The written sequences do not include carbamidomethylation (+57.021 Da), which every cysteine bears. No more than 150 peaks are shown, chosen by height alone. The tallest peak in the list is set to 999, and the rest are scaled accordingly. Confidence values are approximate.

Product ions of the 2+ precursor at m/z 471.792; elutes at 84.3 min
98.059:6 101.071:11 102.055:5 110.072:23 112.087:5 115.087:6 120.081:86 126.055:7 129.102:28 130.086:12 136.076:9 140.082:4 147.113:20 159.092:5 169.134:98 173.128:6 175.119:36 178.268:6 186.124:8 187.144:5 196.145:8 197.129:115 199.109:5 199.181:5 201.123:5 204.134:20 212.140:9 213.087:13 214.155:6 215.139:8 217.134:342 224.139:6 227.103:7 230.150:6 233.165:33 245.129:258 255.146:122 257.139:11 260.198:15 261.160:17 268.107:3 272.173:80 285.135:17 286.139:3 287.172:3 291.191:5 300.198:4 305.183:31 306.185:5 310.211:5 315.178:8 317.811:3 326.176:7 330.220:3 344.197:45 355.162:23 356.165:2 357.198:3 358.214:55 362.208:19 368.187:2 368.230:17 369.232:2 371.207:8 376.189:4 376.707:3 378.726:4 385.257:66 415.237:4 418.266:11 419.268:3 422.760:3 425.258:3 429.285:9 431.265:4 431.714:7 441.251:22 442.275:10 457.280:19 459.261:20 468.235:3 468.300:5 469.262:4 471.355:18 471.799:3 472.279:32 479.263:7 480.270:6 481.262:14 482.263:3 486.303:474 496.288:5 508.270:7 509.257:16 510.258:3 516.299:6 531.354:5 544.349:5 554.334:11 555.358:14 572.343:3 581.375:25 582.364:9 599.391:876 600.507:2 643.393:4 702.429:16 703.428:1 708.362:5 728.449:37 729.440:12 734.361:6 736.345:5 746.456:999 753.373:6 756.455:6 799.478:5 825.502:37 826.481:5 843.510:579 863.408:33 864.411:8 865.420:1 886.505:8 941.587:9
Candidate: VPFLTLPR (0.99)
Modifications: none
Chemical formula: C46H75N11O10
Matched intensity: 85%
Bonds covered: 7 of 7
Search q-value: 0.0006
Precursor neutral mass: 941.569 Da
Order not shown by the fragments: none
Ion assignments: 746.456 [y(6)], 599.391 [y(5)], 843.510 [y(7)], 486.303 [y(4)], 217.134 [internal PF-28], 245.129 [internal PF], 255.146 [y(2)-17], 197.129 [b(2)], 169.134 [a(2)], 120.081 [imm F], 272.173 [y(2)], 385.257 [y(3)], 358.214 [internal PFL], 344.197 [b(3)], 728.449 [y(6)-18], 825.502 [y(7)-18], 175.119 [y(1)], 233.165 [internal FL-28], 581.375 [y(5)-18], 459.261 [internal PFLT], 457.280 [b(4)], 362.208 [internal FLT], 261.160 [internal FL], 368.230 [y(3)-17], 429.285 [a(4)], 582.364 [y(5)-17], 215.139 [internal LT], 112.087 [imm R-17], 187.144 [internal LT-28], 291.191 [y(5)-18(2+)], 826.481 [y(7)-17], 300.198 [y(5)(2+)], 572.343 [internal PFLTL], 369.232 [y(3)-17 M+1]

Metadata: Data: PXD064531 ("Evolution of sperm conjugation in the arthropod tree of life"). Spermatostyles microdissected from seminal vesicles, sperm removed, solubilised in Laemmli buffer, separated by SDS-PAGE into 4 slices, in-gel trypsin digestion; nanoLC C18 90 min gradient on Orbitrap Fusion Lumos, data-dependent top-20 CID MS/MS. Recorded for this sample: organism: Cuerna striata; material: spermatostyles (pooled from several males); extract: SDS-PAGE gel slice, in-gel tryptic digest; fraction: gel slice 2. The peptides come from proteins digested with trypsin. Which instrument? Orbitrap Fusion Lumos.